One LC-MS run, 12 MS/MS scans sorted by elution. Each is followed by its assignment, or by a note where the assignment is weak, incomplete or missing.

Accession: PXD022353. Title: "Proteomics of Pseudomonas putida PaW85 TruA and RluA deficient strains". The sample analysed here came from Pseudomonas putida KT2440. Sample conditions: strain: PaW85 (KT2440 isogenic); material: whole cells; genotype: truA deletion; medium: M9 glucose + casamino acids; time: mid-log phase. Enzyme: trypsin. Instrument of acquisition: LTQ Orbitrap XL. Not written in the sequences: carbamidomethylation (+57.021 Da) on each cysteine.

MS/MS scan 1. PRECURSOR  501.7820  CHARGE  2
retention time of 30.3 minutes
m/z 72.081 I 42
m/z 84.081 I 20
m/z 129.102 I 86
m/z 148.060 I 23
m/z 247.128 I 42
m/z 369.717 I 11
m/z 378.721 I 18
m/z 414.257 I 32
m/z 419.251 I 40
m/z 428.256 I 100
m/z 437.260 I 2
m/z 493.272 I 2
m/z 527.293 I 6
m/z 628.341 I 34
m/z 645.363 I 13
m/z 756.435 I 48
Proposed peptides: {"LREQTKVE": "98%"}
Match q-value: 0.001
Peak identities:
72.081: immonium V
84.081: immonium K-17
148.060: y1
247.128: y2
369.717: b6-18^2
378.721: b6^2
419.251: b7-18^2
428.256: b7^2
493.272: p-17^2
527.293: b4
628.341: b5
756.435: b6

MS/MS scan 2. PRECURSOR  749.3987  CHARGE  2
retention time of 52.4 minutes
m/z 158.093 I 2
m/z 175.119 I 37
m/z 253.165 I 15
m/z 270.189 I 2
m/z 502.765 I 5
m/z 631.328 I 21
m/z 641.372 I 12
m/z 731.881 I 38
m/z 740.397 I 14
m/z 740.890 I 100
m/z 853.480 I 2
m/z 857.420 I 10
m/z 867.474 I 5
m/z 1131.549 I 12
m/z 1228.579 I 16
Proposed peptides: {"LRGSVQPEHTFAR": "90%"}
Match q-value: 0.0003
Peak identities:
158.093: y1-17
175.119: y1
253.165: b2-17
270.189: b2
502.765: b9^2
631.328: y5
641.372: b6
740.397: p-18^2
740.890: p-17^2
857.420: y7
867.474: b8

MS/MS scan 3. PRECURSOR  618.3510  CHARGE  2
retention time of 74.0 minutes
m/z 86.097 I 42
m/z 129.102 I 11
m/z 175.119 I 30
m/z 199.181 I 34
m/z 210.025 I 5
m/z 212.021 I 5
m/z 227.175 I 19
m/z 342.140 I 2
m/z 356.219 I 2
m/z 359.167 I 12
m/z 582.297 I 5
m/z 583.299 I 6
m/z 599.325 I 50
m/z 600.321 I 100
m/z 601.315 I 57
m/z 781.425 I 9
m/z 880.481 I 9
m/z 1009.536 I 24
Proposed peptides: {"ILEVNYTAGKK": "90%"}
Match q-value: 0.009
Peak identities:
86.097: immonium L/I
129.102: y1-18
199.181: a2
227.175: b2
356.219: b3
781.425: y7
880.481: y8
1009.536: y9

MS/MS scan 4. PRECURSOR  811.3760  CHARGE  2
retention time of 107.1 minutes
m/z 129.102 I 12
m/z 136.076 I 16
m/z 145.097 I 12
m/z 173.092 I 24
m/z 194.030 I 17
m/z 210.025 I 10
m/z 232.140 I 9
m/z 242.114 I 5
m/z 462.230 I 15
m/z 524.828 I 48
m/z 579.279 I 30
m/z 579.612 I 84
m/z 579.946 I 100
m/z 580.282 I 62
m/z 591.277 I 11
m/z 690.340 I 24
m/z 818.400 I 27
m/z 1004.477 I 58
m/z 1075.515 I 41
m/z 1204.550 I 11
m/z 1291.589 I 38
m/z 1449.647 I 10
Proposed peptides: {"TASASEAWQVETEGR": "99%"}
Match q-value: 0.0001
Peak identities:
145.097: a2
173.092: b2
232.140: y2
242.114: b3-18
462.230: y4
591.277: y5
690.340: y6
818.400: y7
1004.477: y8
1075.515: y9
1204.550: y10
1291.589: y11
1449.647: y13

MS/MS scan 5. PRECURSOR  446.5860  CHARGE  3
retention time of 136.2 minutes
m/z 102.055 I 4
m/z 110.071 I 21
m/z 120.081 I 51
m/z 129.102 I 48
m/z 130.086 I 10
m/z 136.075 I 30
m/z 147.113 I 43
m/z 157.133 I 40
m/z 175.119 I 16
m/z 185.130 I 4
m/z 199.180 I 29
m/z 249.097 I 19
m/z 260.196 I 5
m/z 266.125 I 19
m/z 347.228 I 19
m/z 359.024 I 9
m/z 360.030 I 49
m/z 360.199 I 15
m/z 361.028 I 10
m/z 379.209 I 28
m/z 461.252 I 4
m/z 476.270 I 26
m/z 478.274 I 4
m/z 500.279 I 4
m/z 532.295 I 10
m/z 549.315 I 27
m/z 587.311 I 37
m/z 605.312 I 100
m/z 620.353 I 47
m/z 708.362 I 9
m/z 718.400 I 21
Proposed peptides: {"QHIVAALEESLK": "99%"}
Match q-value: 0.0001
Peak identities:
102.055: immonium E
110.071: immonium H
129.102: y1-18
130.086: y1-17
147.113: y1
157.133: int. AL-28
185.130: int. AL
249.097: b2-17
260.196: y2
266.125: b2
347.228: y3
379.209: b3
461.252: b4-17
476.270: y4
478.274: b4
532.295: b5-17
549.315: b5
587.311: y5-18
605.312: y5
620.353: b6
718.400: y6

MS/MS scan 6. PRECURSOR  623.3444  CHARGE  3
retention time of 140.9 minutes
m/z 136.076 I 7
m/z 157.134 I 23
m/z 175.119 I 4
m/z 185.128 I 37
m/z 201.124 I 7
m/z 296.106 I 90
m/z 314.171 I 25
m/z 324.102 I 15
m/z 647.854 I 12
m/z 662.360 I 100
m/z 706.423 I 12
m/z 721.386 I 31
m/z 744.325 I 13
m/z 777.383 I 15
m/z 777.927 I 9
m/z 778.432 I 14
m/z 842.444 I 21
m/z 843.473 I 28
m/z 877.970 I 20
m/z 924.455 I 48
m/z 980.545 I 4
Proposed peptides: {"IAELFADKHHTLFLGR": "99%"}
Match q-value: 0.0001
Peak identities:
157.134: a2
175.119: y1
185.128: b2
314.171: b3
647.854: y11^2
706.423: y6
721.386: y12^2
777.927: y13^2
778.432: y13^2 13C
842.444: y14^2
843.473: y7
877.970: y15^2
980.545: y8

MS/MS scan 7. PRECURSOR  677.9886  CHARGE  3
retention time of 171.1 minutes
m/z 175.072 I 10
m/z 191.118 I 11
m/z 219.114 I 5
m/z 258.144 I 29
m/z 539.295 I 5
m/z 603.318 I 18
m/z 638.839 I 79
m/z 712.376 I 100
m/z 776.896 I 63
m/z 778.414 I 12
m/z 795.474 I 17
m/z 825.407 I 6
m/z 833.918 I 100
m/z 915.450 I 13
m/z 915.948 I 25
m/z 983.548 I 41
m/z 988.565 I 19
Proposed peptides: {"DSYNEFAQLTSRFPNSR": "90%"}
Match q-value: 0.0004
Peak identities:
175.072: a2
191.118: int. FA-28
219.114: int. FA
539.295: y9^2
603.318: y10^2
638.839: y11^2
712.376: y12^2
776.896: y13^2
825.407: y14-17^2
833.918: y14^2
915.450: y15^2
915.948: y15^2 13C

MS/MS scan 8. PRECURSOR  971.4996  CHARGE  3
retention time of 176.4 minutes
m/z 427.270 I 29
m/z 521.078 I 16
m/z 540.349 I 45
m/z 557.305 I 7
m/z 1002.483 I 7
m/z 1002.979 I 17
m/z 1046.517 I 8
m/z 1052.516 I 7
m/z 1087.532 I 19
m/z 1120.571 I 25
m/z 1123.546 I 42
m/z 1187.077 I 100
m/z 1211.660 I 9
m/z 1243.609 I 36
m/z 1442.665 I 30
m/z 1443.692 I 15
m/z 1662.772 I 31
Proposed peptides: {"GKGALIGAAAVGAAAAGYGYYADKQEAELR": "60%", "another sequence or form": "40%"}
Peak identities:
427.270: b5
540.349: b6
1002.483: y19^2
1002.979: y19^2 13C
1087.532: y21^2
1187.077: y24^2
1243.609: y25^2
1442.665: y12
1662.772: y14

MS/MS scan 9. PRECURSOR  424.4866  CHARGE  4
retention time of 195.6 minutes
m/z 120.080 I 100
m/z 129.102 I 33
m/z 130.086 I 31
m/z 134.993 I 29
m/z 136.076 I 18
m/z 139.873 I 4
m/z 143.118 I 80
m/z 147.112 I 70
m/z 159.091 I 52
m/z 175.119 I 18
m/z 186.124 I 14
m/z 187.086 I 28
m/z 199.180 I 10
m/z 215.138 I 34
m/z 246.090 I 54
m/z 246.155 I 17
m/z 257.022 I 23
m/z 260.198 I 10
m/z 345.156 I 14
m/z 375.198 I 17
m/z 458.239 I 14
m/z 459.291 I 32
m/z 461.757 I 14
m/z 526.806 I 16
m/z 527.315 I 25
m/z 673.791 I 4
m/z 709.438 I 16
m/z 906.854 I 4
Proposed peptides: {"MNVGQILETHLGLAAK": "90%"}
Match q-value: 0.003
Peak identities:
129.102: y1-18
130.086: y1-17
147.112: y1
246.090: b2
345.156: b3
459.291: y5
526.806: y10^2
709.438: y7

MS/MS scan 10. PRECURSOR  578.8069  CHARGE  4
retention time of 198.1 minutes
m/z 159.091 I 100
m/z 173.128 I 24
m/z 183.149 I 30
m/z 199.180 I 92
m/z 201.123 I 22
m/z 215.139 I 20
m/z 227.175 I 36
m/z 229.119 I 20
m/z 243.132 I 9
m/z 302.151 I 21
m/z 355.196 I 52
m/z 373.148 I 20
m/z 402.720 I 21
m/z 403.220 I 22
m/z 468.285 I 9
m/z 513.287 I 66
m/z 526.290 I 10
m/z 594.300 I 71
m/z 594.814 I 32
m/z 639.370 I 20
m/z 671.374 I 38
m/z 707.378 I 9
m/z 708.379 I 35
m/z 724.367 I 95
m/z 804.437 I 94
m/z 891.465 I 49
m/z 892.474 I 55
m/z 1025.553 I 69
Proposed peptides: {"IEVSPLLDAWYPEKPINKAE": "90%"}
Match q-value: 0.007
Peak identities:
159.091: immonium W
215.139: a2
243.132: b2
355.196: int. PEK
373.148: int. DAW
513.287: y9^2
526.290: b5
594.814: y10^2
639.370: b6
671.374: y6
1025.553: y9

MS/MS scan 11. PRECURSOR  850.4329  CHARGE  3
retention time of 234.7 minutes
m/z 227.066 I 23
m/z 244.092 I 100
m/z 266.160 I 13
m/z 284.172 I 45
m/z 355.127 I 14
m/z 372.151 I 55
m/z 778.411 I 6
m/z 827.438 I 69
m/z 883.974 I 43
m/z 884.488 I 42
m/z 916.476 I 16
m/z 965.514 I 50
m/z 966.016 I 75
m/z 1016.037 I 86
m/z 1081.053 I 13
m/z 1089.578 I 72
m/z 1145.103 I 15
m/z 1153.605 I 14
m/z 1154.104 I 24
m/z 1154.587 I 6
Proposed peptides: {"DQQFTYLGLQTLYDRYFIHK": "90%"}
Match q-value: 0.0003
Peak identities:
227.066: b2-17
244.092: b2
266.160: y2-18
284.172: y2
355.127: b3-17
372.151: b3
827.438: y13^2
883.974: y14^2
965.514: y15^2
966.016: y15^2 13C
1016.037: y16^2
1081.053: y17-17^2
1089.578: y17^2
1145.103: y18-17^2
1153.605: y18^2
1154.104: y18^2 13C

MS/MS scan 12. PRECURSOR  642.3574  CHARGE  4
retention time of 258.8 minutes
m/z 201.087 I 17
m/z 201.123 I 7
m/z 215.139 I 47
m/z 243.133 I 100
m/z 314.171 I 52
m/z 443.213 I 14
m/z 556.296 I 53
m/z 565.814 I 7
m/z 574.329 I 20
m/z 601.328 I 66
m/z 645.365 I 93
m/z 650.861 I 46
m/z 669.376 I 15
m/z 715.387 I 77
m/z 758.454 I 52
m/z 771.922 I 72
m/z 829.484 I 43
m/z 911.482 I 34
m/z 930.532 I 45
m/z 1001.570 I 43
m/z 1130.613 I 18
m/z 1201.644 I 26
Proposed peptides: {"IEALELQNLLEVAEATAIAAEARK": "99%"}
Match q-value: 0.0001
Peak identities:
201.087: int. EA
215.139: a2
243.133: b2
314.171: b3
443.213: int. EALE
556.296: b5
565.814: y11^2
574.329: y5
601.328: y12^2
645.365: y6
650.861: y13^2
669.376: b6
715.387: y14^2
758.454: y7
771.922: y15^2
829.484: y8
911.482: b8
930.532: y9
1001.570: y10
1130.613: y11
1201.644: y12